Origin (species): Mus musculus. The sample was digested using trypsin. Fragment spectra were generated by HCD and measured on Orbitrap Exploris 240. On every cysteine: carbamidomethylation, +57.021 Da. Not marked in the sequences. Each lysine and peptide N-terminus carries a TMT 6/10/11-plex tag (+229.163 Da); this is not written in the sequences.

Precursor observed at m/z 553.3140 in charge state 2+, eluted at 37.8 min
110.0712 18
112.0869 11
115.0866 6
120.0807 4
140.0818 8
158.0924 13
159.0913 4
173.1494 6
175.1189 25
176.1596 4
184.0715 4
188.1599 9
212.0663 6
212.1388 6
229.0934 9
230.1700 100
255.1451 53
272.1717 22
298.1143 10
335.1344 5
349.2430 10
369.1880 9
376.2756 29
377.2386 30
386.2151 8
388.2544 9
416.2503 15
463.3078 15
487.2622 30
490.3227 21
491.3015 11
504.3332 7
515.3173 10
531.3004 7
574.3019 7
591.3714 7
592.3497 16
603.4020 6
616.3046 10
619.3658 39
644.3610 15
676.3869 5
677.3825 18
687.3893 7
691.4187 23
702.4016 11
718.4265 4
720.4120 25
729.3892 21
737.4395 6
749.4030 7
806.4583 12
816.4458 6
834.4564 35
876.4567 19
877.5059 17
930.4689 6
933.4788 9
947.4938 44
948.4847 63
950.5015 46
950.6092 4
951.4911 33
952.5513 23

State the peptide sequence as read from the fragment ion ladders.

The precursor appears at m/z 553.3140 with charge 2+; its neutral mass is 1104.613 Da.

y ions in order from the C-terminus, measured from water plus a proton (19.018):
y1 175.1189: +156.1011 = R
y2 272.1717: +97.0528 = P
y3 386.2151: +114.0434 = N
y4 487.2622: +101.0471 = T
y5 616.3046: +129.0424 = E
y6 729.3892: +113.0846 = L/I
Taking the last y ion from MH+ leaves 376.23 = F with the terminal +229.16

b ions read from the N-terminal end; the starting point is a proton (1.007):
b1 377.2386: +376.2313 = F with the terminal +229.16
b2 490.3227: +113.0841 = L/I
b3 619.3658: +129.0431 = E
b4 720.4120: +101.0462 = T
b5 834.4564: +114.0444 = N
Subtracting water and the last b ion from MH+: 253.15 = a gap that fits P + R (order open)

The matching peptide is FLETNPR; 1104.613 Da is its calculated mass. Note that the steps do not separate L from I.

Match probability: 99%
Peak assignments: 175.1189 (y1 +R), 272.1717 (y2 +P), 386.2151 (y3 +N), 487.2622 (y4 +T), 616.3046 (y5 +E), 729.3892 (y6 +L), 377.2386 (b1 +F), 490.3227 (b2 +L), 619.3658 (b3 +E), 720.4120 (b4 +T), 834.4564 (b5 +N), 158.0924 (y1-17), 255.1451 (y2-17), 369.1880 (y3-17), 702.4016 (b4-18), 816.4458 (b5-18), 349.2430 (a1), 591.3714 (a3), 806.4583 (a5), 112.0869 (R-17 immonium), 120.0807 (F immonium), 230.1700 (whole tag)